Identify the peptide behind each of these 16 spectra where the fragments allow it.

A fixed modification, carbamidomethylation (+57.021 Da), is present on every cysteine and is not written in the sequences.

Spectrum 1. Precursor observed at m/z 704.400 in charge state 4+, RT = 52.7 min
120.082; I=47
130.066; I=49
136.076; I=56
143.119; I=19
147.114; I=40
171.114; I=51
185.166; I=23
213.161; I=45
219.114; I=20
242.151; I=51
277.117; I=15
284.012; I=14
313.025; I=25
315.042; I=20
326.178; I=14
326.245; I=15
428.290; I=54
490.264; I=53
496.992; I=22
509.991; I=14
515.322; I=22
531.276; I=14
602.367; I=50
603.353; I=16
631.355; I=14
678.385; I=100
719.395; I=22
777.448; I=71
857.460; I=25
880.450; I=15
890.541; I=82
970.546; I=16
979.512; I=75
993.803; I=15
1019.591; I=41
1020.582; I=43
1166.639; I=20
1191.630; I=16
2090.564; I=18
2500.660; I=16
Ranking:
* FKRPPINVAIDRGLAFELVYSPAIK (0.90)
Monoisotopic mass: 2813.5956 Da | Share of listed intensity explained: 44% | Backbone bonds with an ion: 8 of 24 | Protein's organism: Homo sapiens
Annotation: 147.11: y1 +K, 428.29: y4 +PAI, 515.32: y5 +S, 678.39: y6 +Y, 777.45: y7 +V, 890.54: y8 +L, 1019.59: y9 +E, 1166.64: y10 +F, 242.15: int. GLA, 120.08: F immonium, 136.08: Y immonium

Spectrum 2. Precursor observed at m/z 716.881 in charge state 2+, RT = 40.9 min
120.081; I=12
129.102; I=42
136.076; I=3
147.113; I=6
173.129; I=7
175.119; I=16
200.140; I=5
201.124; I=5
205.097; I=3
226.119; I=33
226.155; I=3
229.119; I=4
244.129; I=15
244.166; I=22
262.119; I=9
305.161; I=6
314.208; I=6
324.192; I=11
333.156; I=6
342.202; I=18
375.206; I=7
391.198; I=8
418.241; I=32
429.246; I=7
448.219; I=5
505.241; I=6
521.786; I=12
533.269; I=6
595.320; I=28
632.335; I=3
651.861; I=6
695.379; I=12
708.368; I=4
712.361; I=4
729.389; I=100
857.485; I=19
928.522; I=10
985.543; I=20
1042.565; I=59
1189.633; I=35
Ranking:
* (carb)-SIFGGAKPVDTAAR (0.99)
Monoisotopic mass: 1431.7470 Da | Share of listed intensity explained: 77% | Backbone bonds with an ion: 11 of 13 | Protein's organism: Homo sapiens
Annotation: 175.12: y1 +R, 418.24: y4 +TAA, 533.27: y5 +D, 632.34: y6 +V, 729.39: y7 +P, 857.49: y8 +K, 429.25: y8^2, 928.52: y9 +A, 985.54: y10 +G, 1042.57: y11 +G, 521.79: y11^2, 1189.63: y12 +F, 595.32: y12^2, 651.86: y13^2 +I, 244.13: b2 +(carb)-SI, 391.20: b3 +F, 448.22: b4 +G, 505.24: b5 +G, 712.36: y7-NH3, 226.12: b2-H2O, 708.37: prec-NH3^2, 200.14: int. AK, 205.10: int. FG, 226.16: int. KP, 262.12: int. FGG, 333.16: int. FGGA, 375.21: int. IFGG, 120.08: F immonium

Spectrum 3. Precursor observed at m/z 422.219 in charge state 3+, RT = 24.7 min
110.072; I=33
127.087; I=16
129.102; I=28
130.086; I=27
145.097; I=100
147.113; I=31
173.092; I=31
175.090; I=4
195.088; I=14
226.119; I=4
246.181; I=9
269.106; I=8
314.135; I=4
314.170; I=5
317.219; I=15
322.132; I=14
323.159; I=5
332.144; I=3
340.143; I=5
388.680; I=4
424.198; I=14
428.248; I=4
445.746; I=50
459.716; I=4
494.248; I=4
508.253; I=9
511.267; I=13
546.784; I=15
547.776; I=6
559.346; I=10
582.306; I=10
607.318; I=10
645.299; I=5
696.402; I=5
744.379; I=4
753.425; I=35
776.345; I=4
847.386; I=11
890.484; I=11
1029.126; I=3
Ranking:
* TAAMHGHLEAVK (0.99)
Monoisotopic mass: 1263.6394 Da | Share of listed intensity explained: 79% | Backbone bonds with an ion: 10 of 11 | Protein's organism: Homo sapiens
Annotation: 147.11: y1 +K, 246.18: y2 +V, 317.22: y3 +A, 559.35: y5 +LE, 696.40: y6 +H, 753.43: y7 +G, 890.48: y8 +H, 445.75: y8^2, 511.27: y9^2 +M, 546.78: y10^2 +A, 582.31: y11^2 +A, 173.09: b2 +TA, 129.10: y1-H2O, 130.09: y1-NH3, 428.25: y4-H2O, 226.12: b3-H2O, 145.10: a2, 195.09: int. HG, 269.11: int. MH, 314.17: int. LEA, 332.14: int. HGH, 340.14: int. AMH, 110.07: H immonium

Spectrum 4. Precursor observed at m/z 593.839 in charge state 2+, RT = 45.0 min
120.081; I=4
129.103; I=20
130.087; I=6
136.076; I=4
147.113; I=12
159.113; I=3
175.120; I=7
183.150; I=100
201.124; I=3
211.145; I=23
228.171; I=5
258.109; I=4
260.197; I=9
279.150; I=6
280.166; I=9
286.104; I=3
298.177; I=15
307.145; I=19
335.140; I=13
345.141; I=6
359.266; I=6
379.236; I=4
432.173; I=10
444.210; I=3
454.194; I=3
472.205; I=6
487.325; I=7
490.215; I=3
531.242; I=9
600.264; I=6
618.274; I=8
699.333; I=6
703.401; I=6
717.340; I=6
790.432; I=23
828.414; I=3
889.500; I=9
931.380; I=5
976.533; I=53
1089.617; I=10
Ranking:
* PISVSSEQVLK (0.99)
Monoisotopic mass: 1185.6605 Da | Share of listed intensity explained: 74% | Backbone bonds with an ion: 9 of 10 | Protein's organism: Homo sapiens
Annotation: 147.11: y1 +K, 260.20: y2 +L, 359.27: y3 +V, 487.33: y4 +Q, 703.40: y6 +SE, 790.43: y7 +S, 889.50: y8 +V, 976.53: y9 +S, 1089.62: y10 +I, 211.15: b2 +PI, 298.18: b3 +S, 828.41: b8, 129.10: y1-H2O, 130.09: y1-NH3, 280.17: b3-H2O, 379.24: b4-H2O, 183.15: a2, 201.12: int. IS, 258.11: int. EQ, 345.14: int. SEQ, 432.17: int. SSEQ, 444.21: int. SEQV

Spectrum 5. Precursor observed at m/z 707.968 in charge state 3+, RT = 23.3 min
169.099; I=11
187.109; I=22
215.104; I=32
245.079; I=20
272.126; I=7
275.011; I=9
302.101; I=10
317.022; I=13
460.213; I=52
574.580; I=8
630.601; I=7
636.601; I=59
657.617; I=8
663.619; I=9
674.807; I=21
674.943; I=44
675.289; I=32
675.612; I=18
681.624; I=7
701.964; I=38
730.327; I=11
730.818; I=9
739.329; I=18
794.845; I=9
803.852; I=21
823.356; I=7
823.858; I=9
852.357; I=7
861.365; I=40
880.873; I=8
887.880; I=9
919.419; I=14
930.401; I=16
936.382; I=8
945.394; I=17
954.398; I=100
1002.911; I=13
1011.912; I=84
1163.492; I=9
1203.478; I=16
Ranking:
* VDGEDEEGKEDGREEGKED (0.99)
Monoisotopic mass: 2120.8618 Da | Share of listed intensity explained: 81% | Backbone bonds with an ion: 10 of 18 | Protein's organism: Homo sapiens
Annotation: 919.42: y8, 460.21: y8^2, 1163.49: y10 +ED, 674.81: y12^2 +GK, 739.33: y13^2 +E, 803.85: y14^2 +E, 861.37: y15^2 +D, 954.40: y17^2 +GE, 636.60: y17^3, 1011.91: y18^2 +D, 674.94: y18^3, 215.10: b2 +VD, 272.13: b3 +G, 1203.48: b11, 930.40: b17^2, 245.08: y2-H2O, 730.33: y13-H2O^2, 730.82: y13-NH3^2, 794.85: y14-H2O^2, 852.36: y15-H2O^2, 945.39: y17-H2O^2, 1002.91: y18-H2O^2, 187.11: a2, 701.96: prec-H2O^3, 302.10: int. DGE

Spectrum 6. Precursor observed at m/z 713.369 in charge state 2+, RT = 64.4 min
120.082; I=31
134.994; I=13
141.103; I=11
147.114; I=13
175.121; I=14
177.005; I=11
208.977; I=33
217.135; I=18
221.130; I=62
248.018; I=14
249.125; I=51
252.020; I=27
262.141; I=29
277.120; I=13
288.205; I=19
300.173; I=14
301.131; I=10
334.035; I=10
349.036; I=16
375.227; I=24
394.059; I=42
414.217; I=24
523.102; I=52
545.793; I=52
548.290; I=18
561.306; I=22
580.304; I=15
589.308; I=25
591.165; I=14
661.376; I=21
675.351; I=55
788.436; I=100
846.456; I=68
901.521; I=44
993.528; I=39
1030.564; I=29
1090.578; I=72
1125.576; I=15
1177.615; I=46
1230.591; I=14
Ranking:
* TFSPFGQIMEIR (0.99)
Monoisotopic mass: 1424.7122 Da | Share of listed intensity explained: 44% | Backbone bonds with an ion: 8 of 11
Annotation: 175.12: y1 +R, 288.21: y2 +I, 548.29: y4 +ME, 661.38: y5 +I, 846.46: y7 +GQ, 993.53: y8 +F, 1090.58: y9 +P, 545.79: y9^2, 1177.62: y10 +S, 589.31: y10^2, 249.13: b2 +TF, 580.30: y10-H2O^2, 221.13: a2, 120.08: F immonium

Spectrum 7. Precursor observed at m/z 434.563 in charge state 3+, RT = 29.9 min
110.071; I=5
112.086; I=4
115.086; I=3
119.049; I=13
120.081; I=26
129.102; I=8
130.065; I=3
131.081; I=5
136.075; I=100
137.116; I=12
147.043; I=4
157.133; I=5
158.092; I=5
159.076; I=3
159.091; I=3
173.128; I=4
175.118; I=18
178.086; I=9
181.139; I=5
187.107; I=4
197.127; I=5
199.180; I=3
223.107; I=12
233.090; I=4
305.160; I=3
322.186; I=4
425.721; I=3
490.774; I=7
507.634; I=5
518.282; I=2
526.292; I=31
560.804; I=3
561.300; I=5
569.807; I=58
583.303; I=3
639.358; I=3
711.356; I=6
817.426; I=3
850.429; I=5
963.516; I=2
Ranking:
* YSALRQNFFR (0.99)
Monoisotopic mass: 1300.6677 Da | Share of listed intensity explained: 76% | Backbone bonds with an ion: 7 of 9 | Protein's organism: Homo sapiens
Annotation: 175.12: y1 +R, 322.19: y2 +F, 583.30: y4 +NF, 711.36: y5 +Q, 490.77: y7^2 +LR, 526.29: y8^2 +A, 569.81: y9^2 +S, 158.09: y1-NH3, 305.16: y2-NH3, 850.43: y6-NH3, 425.72: y6-NH3^2, 963.52: y7-NH3, 560.80: y9-H2O^2, 561.30: y9-NH3^2, 233.09: b2-H2O, 223.11: a2, 131.08: int. SA-CO, 159.08: int. SA, 112.09: R-NH3 immonium, 120.08: F immonium, 136.08: Y immonium

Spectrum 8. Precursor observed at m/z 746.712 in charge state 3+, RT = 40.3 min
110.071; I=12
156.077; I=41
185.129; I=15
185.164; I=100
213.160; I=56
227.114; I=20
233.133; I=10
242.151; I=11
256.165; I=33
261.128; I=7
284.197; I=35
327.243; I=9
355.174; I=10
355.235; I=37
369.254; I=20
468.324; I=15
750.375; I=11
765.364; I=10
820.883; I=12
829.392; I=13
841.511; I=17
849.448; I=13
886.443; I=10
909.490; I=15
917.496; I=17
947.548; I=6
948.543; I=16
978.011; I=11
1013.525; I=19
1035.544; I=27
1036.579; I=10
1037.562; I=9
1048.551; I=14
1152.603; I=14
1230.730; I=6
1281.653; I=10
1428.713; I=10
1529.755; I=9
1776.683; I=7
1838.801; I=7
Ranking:
* VIAALLQTM(ox)EDQGNQRVQAH (0.90)
Monoisotopic mass: 2237.1223 Da | Share of listed intensity explained: 54% | Backbone bonds with an ion: 7 of 19 | Protein's organism: Homo sapiens
Annotation: 156.08: y1 +H, 227.11: y2 +A, 355.17: y3 +Q, 213.16: b2 +VI, 284.20: b3 +A, 355.24: b4 +A, 468.32: b5 +L, 185.16: a2, 327.24: a4, 185.13: int. IA, 242.15: int. LQ, 256.17: int. IAA, 110.07: H immonium

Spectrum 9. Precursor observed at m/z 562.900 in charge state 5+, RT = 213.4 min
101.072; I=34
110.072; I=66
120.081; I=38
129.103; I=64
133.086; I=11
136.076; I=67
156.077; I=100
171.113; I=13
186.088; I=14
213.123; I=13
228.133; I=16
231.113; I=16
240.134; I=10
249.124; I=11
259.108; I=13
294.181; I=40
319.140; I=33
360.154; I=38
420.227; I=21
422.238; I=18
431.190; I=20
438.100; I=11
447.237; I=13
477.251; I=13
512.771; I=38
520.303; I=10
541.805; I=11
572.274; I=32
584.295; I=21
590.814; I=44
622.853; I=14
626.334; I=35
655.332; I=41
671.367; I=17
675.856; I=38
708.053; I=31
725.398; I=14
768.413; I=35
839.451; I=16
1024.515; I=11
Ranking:
* EFTPPVQAAYQKVVAGVANALAHKYH via the M+1 peak (0.55)
* EFTPPVQ(deam)AAYQKVVAGVANALAHKYH (0.20)
* EFTPPVQAAYQ(deam)KVVAGVANALAHKYH (0.15)
Protein's organism: Homo sapiens
Annotation (top candidate): 156.08: y1 +H, 319.14: y2 +Y, 447.24: y3 +K, 584.30: y4 +H, 655.33: y5 +A, 768.41: y6 +L, 839.45: y7 +A, 420.23: y7^2, 477.25: y8^2 +N, 1024.52: y9 +A, 512.77: y9^2, 590.81: y11^2 +GV, 626.33: y12^2 +A, 675.86: y13^2 +V, 725.40: y14^2 +V, 572.27: b5, 259.11: b2-H2O, 360.15: b3-H2O, 249.12: a2, 171.11: int. VA, 186.09: int. AN, 228.13: int. VQ, 294.18: int. PPV, 422.24: int. PPVQ, 101.07: Q immonium, 110.07: H immonium, 120.08: F immonium, 136.08: Y immonium

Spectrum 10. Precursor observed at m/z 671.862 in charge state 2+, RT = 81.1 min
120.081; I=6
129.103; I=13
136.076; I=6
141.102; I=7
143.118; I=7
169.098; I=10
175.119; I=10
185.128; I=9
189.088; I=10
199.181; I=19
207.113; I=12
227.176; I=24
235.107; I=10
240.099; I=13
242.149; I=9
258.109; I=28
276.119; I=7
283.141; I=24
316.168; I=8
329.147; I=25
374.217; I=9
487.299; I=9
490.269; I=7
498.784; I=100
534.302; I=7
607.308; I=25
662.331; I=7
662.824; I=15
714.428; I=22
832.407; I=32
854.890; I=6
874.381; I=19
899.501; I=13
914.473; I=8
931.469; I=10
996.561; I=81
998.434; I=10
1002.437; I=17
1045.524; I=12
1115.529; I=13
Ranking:
* STSAPGQGGILAQR (0.99)
Monoisotopic mass: 1341.7001 Da | Share of listed intensity explained: 62% | Backbone bonds with an ion: 8 of 13 | Protein's organism: Homo sapiens
Annotation: 175.12: y1 +R, 374.22: y3 +AQ, 487.30: y4 +L, 714.43: y7 +GGI, 899.50: y9 +GQ, 996.56: y10 +P, 498.78: y10^2, 534.30: y11^2 +A, 189.09: b2 +ST, 276.12: b3 +S, 490.27: y10-NH3^2, 258.11: b3-H2O, 329.15: b4-H2O, 141.10: int. AP-CO, 169.10: int. AP, 185.13: int. LA, 199.18: int. IL-CO, 227.18: int. IL, 283.14: int. PGQ

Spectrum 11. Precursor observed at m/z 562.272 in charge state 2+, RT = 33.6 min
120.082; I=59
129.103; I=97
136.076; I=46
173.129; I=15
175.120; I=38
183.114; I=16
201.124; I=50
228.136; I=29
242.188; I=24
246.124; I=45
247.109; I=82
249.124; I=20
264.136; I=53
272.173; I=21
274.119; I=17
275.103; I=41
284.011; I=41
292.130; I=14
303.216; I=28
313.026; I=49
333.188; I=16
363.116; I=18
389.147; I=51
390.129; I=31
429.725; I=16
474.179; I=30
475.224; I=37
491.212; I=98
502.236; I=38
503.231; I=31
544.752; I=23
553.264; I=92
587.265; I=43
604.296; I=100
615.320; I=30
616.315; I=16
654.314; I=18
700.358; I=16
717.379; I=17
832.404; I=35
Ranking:
* QYDIIKDND (0.99)
Monoisotopic mass: 1122.5193 Da | Share of listed intensity explained: 50% | Backbone bonds with an ion: 5 of 8 | Protein's organism: Homo sapiens
Annotation: 363.12: y3 +DND, 491.21: y4 +K, 604.30: y5 +I, 717.38: y6 +I, 832.40: y7 +D, 292.13: b2 +QY, 474.18: y4-NH3, 587.27: y5-NH3, 700.36: y6-NH3, 274.12: b2-H2O, 275.10: b2-NH3, 389.15: b3-H2O, 390.13: b3-NH3, 615.32: b5-H2O, 429.73: b7-H2O^2, 264.14: a2, 553.26: prec-H2O^2, 242.19: int. IK, 136.08: Y immonium

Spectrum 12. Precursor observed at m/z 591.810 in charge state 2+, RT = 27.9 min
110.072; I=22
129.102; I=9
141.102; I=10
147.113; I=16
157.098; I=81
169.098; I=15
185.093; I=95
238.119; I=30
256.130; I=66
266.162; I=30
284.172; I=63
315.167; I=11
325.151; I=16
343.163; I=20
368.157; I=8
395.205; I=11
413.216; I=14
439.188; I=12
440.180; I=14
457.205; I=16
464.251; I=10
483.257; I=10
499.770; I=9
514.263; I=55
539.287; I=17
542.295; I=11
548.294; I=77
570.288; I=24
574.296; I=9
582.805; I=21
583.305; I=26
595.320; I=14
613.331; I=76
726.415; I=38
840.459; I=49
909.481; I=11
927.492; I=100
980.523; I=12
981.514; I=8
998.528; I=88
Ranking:
* SPASNIVTEHK (0.99)
Monoisotopic mass: 1181.6041 Da | Share of listed intensity explained: 98% | Backbone bonds with an ion: 10 of 10 | Protein's organism: Homo sapiens
Annotation: 147.11: y1 +K, 284.17: y2 +H, 413.22: y3 +E, 514.26: y4 +T, 613.33: y5 +V, 726.42: y6 +I, 840.46: y7 +N, 927.49: y8 +S, 464.25: y8^2, 998.53: y9 +A, 499.77: y9^2, 548.29: y10^2 +P, 185.09: b2 +SP, 256.13: b3 +A, 343.16: b4 +S, 457.21: b5 +N, 570.29: b6 +I, 129.10: y1-H2O, 266.16: y2-H2O, 395.21: y3-H2O, 595.32: y5-H2O, 909.48: y8-H2O, 980.52: y9-H2O, 539.29: y10-H2O^2, 238.12: b3-H2O, 325.15: b4-H2O, 440.18: b5-NH3, 157.10: a2, 315.17: a4, 542.30: a6, 582.81: prec-H2O^2, 141.10: int. PA-CO, 169.10: int. PA, 368.16: int. TEH, 483.26: int. PASNI, 110.07: H immonium, 583.31: prec-H2O^2 isotope

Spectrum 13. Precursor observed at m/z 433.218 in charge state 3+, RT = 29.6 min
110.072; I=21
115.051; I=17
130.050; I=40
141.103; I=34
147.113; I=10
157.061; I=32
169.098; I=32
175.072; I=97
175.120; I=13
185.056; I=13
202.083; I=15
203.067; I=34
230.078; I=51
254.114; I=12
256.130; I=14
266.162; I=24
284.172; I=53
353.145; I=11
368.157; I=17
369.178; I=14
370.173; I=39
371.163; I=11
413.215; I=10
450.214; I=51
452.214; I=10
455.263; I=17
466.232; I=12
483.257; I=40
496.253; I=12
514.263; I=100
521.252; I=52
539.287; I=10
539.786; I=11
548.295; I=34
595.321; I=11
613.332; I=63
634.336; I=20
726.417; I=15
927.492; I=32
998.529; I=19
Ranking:
* N(deam)SPASNIVTEHK (0.99)
Monoisotopic mass: 1296.6310 Da | Share of listed intensity explained: 69% | Backbone bonds with an ion: 9 of 11 | Protein's organism: Homo sapiens
Annotation: 147.11: y1 +K, 284.17: y2 +H, 413.22: y3 +E, 514.26: y4 +T, 613.33: y5 +V, 726.42: y6 +I, 927.49: y8 +SN, 998.53: y9 +A, 548.30: y10^2 +P, 203.07: b2 +N(deam)S, 266.16: y2-H2O, 496.25: y4-H2O, 595.32: y5-H2O, 539.29: y10-H2O^2, 539.79: y10-NH3^2, 185.06: b2-H2O, 353.15: b4-H2O, 175.07: a2, 141.10: int. PA-CO, 169.10: int. PA, 202.08: int. SN, 256.13: int. SPA, 368.16: int. TEH, 370.17: int. PASN, 483.26: int. PASNI, 110.07: H immonium

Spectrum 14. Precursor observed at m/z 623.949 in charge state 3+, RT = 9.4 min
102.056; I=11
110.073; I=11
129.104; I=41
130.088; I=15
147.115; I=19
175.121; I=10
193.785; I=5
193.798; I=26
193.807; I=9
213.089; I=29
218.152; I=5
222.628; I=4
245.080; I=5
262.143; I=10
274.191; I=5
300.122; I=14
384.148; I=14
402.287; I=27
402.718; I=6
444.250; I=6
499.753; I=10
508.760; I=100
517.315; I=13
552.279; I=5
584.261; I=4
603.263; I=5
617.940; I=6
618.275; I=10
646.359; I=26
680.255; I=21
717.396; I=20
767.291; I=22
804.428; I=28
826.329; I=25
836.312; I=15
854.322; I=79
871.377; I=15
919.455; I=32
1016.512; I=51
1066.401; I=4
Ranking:
* (ac)-YAKCDSSPDSAEDVRK (0.99)
Monoisotopic mass: 1868.8211 Da | Share of listed intensity explained: 61% | Backbone bonds with an ion: 9 of 15 | Protein's organism: Homo sapiens
Annotation: 147.12: y1 +K, 402.29: y3 +VR, 517.32: y4 +D, 646.36: y5 +E, 717.40: y6 +A, 804.43: y7 +S, 402.72: y7^2, 919.46: y8 +D, 1016.51: y9 +P, 508.76: y9^2, 552.28: y10^2 +S, 129.10: y1-H2O, 130.09: y1-NH3, 499.75: y9-H2O^2, 618.28: prec-NH3^3, 213.09: int. PD, 245.08: int. ED, 300.12: int. SPD, 102.06: E immonium

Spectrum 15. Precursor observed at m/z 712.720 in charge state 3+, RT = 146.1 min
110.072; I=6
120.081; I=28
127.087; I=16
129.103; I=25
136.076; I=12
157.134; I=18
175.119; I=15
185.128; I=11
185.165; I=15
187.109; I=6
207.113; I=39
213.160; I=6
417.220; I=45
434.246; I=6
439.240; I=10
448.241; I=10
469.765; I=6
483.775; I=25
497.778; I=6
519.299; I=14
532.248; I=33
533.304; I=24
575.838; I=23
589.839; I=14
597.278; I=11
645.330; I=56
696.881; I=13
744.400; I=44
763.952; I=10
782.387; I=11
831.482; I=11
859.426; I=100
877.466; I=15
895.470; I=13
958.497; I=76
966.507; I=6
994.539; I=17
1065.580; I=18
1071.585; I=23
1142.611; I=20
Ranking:
* SFGPHAGKLVAIVDVIDQNR (0.90)
Monoisotopic mass: 2135.1487 Da | Share of listed intensity explained: 81% | Backbone bonds with an ion: 12 of 19 | Protein's organism: Homo sapiens
Annotation: 175.12: y1 +R, 417.22: y3 +QN, 532.25: y4 +D, 645.33: y5 +I, 744.40: y6 +V, 859.43: y7 +D, 958.50: y8 +V, 1071.59: y9 +I, 1142.61: y10 +A, 597.28: b6, 782.39: b8 +GK, 895.47: b9 +L, 448.24: b9^2, 994.54: b10 +V, 497.78: b10^2, 1065.58: b11 +A, 533.30: b11^2, 589.84: b12^2 +I, 696.88: b14^2 +VD, 877.47: b9-H2O, 439.24: b9-H2O^2, 207.11: a2, 157.13: int. AI-CO, 185.13: int. AI, 185.17: int. LV-CO, 213.16: int. LV, 110.07: H immonium, 120.08: F immonium

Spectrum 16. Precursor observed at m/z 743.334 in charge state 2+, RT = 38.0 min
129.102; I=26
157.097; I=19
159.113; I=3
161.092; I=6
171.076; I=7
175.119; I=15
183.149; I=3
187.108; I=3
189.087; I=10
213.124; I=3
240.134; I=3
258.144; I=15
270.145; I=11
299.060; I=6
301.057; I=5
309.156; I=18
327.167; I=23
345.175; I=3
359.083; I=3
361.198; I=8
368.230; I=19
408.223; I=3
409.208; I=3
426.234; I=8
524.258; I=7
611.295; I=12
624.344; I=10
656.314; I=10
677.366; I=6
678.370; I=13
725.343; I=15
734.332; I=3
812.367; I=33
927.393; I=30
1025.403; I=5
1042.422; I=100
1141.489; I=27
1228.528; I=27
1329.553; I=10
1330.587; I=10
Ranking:
* GVTSVDDSNSYWR (0.99)
Monoisotopic mass: 1484.6532 Da | Share of listed intensity explained: 77% | Backbone bonds with an ion: 11 of 12 | Protein's organism: Homo sapiens
Annotation: 175.12: y1 +R, 361.20: y2 +W, 524.26: y3 +Y, 611.30: y4 +S, 725.34: y5 +N, 812.37: y6 +S, 927.39: y7 +D, 1042.42: y8 +D, 1141.49: y9 +V, 1228.53: y10 +S, 1329.55: y11 +T, 157.10: b2 +GV, 258.14: b3 +T, 345.18: b4 +S, 1025.40: y8-NH3, 240.13: b3-H2O, 327.17: b4-H2O, 426.23: b5-H2O, 129.10: a2, 734.33: prec-H2O^2, 159.11: int. SV-CO, 161.09: int. TS-CO, 171.08: int. TS-H2O, 187.11: int. SV, 189.09: int. TS

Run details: The sample originates from Homo sapiens. Dissociation method: HCD.